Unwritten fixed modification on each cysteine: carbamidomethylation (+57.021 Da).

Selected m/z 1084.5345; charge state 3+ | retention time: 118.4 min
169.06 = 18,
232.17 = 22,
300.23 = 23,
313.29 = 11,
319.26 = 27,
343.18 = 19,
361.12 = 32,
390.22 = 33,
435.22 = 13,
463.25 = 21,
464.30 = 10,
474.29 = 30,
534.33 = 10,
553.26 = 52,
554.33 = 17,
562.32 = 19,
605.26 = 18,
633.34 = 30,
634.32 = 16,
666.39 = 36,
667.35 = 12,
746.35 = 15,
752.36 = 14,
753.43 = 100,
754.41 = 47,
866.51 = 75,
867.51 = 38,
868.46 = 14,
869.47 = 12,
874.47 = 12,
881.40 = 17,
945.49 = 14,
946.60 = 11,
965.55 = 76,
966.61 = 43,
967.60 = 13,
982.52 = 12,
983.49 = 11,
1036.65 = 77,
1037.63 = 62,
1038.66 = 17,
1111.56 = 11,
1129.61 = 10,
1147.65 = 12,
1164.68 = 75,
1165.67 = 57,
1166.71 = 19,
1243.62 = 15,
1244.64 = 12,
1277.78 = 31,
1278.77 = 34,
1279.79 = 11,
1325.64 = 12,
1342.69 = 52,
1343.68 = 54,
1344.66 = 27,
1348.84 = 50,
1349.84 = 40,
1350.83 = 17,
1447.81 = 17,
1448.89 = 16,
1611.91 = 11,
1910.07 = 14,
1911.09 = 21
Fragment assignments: 232.17 [y2] | 319.26 [y3] | 390.22 [y4] | 553.26 [y5] | 666.39 [y6] | 753.43 [y7] | 866.51 [y8] | 965.55 [y9] | 1036.65 [y10] | 1164.68 [y11] | 1277.78 [y12] | 1348.84 [y13] | 1447.81 [y14] | 1910.07 [y18] | 361.12 [b3] | 474.29 [b4] | 605.26 [b5] | 752.36 [b6] | 881.40 [b7] | 1342.69 [b11] | 1147.65 [y11-17] | 343.18 [b3-18] | 1325.64 [b11-17] | 554.33 [y5 13C] | 667.35 [y6 13C] | 754.41 [y7 13C] | 867.51 [y8 13C] | 966.61 [y9 13C] | 1037.63 [y10 13C] | 1165.67 [y11 13C] | 1343.68 [b11 13C] | 1349.84 [y13 13C] | 1448.89 [y14 13C]
Plausible peptides:
1. MTQIMFEAFNT[Formyl]PAMYVAIQAVLSLYASGR - 0.85
PTMs: formylation on T11; Formula: C147H227N35O42S3; Theoretical neutral mass: 3250.5865 Da; Bond coverage: 19 of 28; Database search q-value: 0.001; Measured neutral mass: 3250.582 Da; Residues the ladder does not order: M1-Q3, A8-T11, P12-Y15, G28-R29

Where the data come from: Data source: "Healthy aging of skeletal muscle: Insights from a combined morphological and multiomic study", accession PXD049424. Sample species: Homo sapiens. Sample conditions: material: skeletal muscle biopsy; clinical group: healthy (no neuromuscular disorder); extract: whole tissue protein lysate, tryptic digest. Protein cleavage by trypsin. The instrument was Orbitrap Fusion Lumos, and the fragmentation method was HCD. Low-resolution MS/MS; allow 0.5 m/z on fragment masses.